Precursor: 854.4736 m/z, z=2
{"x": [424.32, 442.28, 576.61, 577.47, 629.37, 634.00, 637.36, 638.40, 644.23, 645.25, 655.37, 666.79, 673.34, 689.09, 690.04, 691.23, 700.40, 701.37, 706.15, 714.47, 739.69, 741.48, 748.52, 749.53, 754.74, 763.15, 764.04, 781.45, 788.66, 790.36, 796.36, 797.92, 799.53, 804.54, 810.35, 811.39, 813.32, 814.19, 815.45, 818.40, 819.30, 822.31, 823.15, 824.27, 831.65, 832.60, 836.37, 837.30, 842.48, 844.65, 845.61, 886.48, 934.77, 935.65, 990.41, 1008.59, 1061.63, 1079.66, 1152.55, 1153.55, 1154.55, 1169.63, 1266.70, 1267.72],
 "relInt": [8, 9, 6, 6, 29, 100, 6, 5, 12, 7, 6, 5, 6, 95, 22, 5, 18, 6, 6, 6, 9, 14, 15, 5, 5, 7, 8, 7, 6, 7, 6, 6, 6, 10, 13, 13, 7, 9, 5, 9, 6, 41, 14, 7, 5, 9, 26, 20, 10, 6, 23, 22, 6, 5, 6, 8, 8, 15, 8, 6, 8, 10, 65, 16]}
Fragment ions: 629.37 (y6); 700.40 (y7 +A); 799.53 (y8 +V); 886.48 (y9 +S); 1169.63 (y12 +PSV); 1266.70 (y13 +P); 634.00 (y13²⁺); 748.52 (y15²⁺ +TQ); 442.28 (b4); 822.31 (b8); 1008.59 (b10 +SV); 1079.66 (b11 +A); 781.45 (y8-H2O); 1152.55 (y12-NH3); 689.09 (y14-H2O²⁺); 424.32 (b4-H2O); 804.54 (b8-H2O); 1061.63 (b11-H2O); 845.61 (prec-H2O²⁺); 701.37 (y7 iso1); 823.15 (b8 iso1); 1153.55 (y12-NH3 iso1); 1267.72 (y13 iso1)
Top hit: VLTQPPSVSVAPGQTAR (confidence 0.99)
Modified residues: none | Calculated mass: 1706.9315 Da | Error: +0.7 ppm | Share of listed intensity explained: 61% | Bonds covered: 7 of 16 | Protein: Immunoglobulin lambda variable 3-21 (IGLV3-21, P80748) | Residues: 22-38 | Species: Homo sapiens | Measured neutral mass: 1706.933 Da

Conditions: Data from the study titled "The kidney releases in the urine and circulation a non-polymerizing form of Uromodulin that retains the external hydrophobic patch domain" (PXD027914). Organism of origin: Homo sapiens. Digest: chymotrypsin. Fragmentation used: CID. MS2 resolution: low (0.5 m/z tolerance).